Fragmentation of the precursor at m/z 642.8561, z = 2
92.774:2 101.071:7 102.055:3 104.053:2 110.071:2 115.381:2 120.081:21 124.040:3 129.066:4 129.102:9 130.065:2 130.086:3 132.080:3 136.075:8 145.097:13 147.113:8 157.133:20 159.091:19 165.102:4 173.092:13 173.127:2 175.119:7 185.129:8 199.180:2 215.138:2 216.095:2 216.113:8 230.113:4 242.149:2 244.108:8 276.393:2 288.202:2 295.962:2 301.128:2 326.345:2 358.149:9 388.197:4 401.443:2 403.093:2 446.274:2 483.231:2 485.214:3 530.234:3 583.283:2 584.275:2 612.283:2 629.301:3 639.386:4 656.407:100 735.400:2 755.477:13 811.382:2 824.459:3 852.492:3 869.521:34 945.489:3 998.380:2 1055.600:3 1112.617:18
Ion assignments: y1 (175.119); y7 (869.521); y8 (1055.600); y9 (1112.617); b2 (173.092); b3 (230.113); y7-NH3 (852.492); a2 (145.097); Q immonium (101.071); E immonium (102.055); W immonium (159.091)
Putative peptide: ATGWKEPLVQR
Match confidence: fairly high
Chemical formula: C58H93N17O16 | Mass error: -0.8 ppm | Backbone bonds with an ion: 4 of 10 | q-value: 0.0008 | Organism: Mus musculus | Precursor neutral mass: 1283.698 Da | Order not fixed by the main ion series: A1-T2, K5-Q10

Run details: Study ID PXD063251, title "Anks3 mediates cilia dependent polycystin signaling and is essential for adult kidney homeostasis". The sample was sourced from Mus musculus. Protease used: trypsin. Mass spectrometer used: Q Exactive Plus.